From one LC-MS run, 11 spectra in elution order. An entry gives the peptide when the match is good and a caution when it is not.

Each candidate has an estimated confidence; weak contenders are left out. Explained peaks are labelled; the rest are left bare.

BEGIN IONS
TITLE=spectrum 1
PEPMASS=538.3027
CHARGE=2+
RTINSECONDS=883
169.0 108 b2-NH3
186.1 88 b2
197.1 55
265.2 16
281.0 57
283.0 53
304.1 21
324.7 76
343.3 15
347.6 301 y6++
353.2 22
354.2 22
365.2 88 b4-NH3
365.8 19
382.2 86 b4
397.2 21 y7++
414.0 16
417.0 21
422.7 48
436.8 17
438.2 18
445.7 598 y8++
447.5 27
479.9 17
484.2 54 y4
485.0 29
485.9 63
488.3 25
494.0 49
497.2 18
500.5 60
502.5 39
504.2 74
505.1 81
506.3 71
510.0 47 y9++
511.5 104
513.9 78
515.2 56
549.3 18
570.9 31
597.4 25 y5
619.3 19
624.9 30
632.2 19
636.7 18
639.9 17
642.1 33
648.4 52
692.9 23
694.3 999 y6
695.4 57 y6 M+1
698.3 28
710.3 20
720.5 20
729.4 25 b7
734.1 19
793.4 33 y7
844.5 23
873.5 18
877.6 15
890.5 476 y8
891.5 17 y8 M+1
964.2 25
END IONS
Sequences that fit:
* GKPVPIHGS[Formyl]R, 0.85
Explained intensity: 64%
Residues the ladder does not order: G8-R10

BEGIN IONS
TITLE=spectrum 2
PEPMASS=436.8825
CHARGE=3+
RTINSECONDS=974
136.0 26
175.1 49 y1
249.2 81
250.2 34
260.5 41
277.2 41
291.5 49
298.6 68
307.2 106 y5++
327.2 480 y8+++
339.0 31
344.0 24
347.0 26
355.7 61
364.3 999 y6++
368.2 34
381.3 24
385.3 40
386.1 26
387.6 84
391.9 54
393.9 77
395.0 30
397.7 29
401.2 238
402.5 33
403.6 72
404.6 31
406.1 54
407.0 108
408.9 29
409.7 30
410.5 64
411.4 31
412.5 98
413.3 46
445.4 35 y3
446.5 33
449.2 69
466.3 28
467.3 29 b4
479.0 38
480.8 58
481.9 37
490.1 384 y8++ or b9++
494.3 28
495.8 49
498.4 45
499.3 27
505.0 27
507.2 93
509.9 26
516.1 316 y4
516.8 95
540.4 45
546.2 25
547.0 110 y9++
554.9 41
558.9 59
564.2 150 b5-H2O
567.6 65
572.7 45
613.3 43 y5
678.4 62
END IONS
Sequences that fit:
* ESLHN[Deamidated]NPANRR, 0.95
Explained intensity: 50%
Residues the ladder does not order: E1-S2, N9-R10

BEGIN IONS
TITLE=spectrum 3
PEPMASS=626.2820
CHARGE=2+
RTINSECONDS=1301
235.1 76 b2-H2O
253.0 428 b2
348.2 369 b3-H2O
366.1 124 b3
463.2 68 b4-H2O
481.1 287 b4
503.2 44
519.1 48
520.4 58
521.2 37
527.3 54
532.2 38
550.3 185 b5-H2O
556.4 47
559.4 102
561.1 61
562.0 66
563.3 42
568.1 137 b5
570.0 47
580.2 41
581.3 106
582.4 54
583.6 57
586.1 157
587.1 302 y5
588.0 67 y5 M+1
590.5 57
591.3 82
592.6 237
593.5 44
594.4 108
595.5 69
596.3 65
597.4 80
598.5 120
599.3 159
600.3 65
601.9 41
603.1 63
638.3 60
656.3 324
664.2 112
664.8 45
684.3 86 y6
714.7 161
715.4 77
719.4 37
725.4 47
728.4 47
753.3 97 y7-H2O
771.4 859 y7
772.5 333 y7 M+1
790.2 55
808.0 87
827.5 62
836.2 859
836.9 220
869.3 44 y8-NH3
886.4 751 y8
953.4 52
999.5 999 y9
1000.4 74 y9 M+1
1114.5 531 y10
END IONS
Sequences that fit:
* HDIDSPPAS[Formyl]ER, 0.55
* HDIDS[Formyl]PPASER, 0.30

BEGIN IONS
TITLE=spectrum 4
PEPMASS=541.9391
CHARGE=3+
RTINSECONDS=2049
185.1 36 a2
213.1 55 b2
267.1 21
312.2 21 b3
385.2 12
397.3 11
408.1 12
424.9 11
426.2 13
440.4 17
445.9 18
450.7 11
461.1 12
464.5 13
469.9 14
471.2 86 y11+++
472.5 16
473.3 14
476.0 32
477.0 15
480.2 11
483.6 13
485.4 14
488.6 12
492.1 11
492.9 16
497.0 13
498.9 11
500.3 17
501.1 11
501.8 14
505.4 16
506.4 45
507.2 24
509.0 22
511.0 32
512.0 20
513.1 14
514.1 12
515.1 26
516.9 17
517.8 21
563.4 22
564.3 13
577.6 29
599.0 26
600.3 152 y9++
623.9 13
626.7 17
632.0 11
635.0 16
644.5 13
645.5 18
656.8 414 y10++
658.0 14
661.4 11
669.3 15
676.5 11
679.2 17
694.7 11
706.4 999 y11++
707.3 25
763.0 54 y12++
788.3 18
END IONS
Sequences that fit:
* VLVLDDT[Formyl]NHERER, 0.65

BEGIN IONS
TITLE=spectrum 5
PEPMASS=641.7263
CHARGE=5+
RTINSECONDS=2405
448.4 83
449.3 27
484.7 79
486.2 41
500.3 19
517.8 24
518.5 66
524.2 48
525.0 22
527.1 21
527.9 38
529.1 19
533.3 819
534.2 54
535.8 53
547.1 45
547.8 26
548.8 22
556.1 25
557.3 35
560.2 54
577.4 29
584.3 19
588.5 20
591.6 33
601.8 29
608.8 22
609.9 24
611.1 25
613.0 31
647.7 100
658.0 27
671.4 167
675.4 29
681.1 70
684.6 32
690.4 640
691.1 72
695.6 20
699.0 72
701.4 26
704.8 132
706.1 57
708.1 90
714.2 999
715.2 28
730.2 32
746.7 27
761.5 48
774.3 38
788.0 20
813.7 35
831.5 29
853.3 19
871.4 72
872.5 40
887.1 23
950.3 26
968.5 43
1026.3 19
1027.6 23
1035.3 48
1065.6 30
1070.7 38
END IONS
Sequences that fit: no reliable match

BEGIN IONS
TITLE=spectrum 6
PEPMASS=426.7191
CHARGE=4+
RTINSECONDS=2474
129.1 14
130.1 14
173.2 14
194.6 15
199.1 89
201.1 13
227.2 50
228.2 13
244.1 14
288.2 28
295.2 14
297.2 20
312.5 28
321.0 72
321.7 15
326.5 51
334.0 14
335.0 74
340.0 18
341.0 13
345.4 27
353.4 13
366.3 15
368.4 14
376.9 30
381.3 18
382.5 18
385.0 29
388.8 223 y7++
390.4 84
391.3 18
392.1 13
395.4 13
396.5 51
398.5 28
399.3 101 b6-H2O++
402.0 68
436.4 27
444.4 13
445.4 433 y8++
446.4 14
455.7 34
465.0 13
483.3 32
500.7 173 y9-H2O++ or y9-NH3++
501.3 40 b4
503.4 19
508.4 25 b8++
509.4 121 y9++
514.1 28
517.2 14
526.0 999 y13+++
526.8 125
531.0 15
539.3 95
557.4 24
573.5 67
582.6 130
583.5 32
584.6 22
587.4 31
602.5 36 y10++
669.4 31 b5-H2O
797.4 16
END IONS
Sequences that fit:
* EKN[Deamidated]QWQLSADDLKK, 0.55
* EKNQ[Deamidated]WQLSADDLKK, 0.35

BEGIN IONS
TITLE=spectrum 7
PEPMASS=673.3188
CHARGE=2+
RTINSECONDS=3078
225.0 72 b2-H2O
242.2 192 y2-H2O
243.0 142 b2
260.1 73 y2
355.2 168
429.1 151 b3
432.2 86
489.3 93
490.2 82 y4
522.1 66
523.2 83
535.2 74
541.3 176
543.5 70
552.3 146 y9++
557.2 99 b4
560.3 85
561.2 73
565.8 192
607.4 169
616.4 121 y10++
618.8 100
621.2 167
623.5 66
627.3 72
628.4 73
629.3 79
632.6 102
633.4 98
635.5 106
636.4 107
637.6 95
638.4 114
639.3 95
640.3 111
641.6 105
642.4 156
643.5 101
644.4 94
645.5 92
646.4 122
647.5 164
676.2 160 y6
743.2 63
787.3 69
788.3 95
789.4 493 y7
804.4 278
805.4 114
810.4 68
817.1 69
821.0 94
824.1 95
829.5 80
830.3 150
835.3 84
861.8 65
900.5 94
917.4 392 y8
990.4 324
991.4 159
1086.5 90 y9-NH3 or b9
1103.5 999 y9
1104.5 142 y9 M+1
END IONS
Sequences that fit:
* NQWQLS[Formyl]ADDLK, 0.90
Explained intensity: 38%
Residues the ladder does not order: S6-A7, L10-K11

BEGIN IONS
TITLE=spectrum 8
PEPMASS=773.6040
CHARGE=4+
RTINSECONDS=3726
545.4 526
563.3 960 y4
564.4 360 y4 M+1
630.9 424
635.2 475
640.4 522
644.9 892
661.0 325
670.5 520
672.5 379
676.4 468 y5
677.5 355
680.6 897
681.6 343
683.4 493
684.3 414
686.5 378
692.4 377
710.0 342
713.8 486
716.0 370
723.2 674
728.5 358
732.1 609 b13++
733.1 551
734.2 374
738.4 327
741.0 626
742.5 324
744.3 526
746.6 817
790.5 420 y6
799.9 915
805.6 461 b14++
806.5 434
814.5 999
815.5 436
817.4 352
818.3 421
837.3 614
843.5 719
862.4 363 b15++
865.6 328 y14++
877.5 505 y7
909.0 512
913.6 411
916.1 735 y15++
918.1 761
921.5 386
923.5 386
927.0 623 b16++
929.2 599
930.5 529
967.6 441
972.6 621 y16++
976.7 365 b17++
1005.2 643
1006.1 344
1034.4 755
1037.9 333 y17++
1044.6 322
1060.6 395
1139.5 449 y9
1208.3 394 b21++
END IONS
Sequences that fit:
* LKEAQNTC[Carbamidomethyl]AMLTTFNEVDM[Oxidation]SNIQEMR picked at isotope +1, 0.98
Explained intensity: 25%
Residues the ladder does not order: L1-A9, D18-M19, Q23-R26

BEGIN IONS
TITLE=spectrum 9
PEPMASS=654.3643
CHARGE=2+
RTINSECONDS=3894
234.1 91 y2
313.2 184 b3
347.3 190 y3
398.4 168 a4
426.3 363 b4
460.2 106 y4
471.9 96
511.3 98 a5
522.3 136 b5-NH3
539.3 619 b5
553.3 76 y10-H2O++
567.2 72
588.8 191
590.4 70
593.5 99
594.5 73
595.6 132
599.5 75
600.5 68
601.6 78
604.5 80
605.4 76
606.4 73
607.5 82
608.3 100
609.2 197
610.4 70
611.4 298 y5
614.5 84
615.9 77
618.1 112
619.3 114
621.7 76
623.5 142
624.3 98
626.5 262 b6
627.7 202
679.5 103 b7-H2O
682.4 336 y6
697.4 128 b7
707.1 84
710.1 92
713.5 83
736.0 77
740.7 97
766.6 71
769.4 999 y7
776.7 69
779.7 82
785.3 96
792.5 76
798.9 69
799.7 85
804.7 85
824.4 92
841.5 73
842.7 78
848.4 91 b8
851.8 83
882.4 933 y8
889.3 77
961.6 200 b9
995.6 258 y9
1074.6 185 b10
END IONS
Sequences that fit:
* LAQILSAC[Trioxidation]ILSK, 0.90
Explained intensity: 59%
Residues the ladder does not order: L1-Q3, S11-K12

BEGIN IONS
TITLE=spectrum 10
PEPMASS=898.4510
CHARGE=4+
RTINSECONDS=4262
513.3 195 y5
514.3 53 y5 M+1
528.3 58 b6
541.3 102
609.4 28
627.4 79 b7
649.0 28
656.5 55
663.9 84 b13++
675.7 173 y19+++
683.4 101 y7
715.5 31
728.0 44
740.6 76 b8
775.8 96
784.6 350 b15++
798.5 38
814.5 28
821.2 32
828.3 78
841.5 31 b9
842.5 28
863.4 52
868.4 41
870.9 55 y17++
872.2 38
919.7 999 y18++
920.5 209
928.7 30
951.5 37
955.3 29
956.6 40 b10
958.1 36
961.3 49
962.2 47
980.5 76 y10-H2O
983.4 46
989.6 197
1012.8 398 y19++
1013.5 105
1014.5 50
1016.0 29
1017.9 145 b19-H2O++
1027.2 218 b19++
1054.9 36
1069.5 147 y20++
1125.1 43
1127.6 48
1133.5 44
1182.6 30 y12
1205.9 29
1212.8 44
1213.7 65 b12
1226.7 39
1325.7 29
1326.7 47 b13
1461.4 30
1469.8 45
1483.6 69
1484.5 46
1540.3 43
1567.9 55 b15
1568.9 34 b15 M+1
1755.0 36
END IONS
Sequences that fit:
* TAGAQVVLTDQELQLWPSDLDKPSAS[Formyl]EGLPPGSR, 0.20
* TAGAQVVLTDQELQLWPSDLDKPS[Formyl]ASEGLPPGSR, 0.15

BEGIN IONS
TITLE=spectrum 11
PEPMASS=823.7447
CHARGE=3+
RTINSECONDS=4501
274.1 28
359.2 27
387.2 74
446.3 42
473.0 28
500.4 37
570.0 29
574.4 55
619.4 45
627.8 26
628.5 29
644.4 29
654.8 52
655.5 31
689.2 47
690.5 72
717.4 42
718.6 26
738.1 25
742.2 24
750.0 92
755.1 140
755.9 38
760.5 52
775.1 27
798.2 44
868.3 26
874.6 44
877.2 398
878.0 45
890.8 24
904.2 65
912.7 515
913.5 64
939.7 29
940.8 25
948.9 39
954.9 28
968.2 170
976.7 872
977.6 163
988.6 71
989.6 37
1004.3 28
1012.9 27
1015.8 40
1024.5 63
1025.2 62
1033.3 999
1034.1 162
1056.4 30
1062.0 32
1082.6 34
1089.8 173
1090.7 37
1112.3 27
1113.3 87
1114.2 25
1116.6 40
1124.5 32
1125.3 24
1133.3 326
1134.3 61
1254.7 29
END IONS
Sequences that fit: unassigned

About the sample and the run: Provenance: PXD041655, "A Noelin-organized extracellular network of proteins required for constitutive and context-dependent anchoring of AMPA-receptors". The study's record names Mus musculus and Rattus norvegicus. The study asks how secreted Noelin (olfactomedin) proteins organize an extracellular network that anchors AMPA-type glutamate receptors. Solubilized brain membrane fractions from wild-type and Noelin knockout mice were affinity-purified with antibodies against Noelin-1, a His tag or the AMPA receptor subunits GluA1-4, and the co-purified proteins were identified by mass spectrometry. Recorded for this sample: method: Orbitrap Elite, nanoLC-MS/MS, CID top-10, positive; genotype: wild type; treatment: affinity purification with anti-GluA1-4 antibody mix. For digestion, trypsin was used. Note that fragmentation was by CID. Fragment m/z values are accurate only to about 0.5.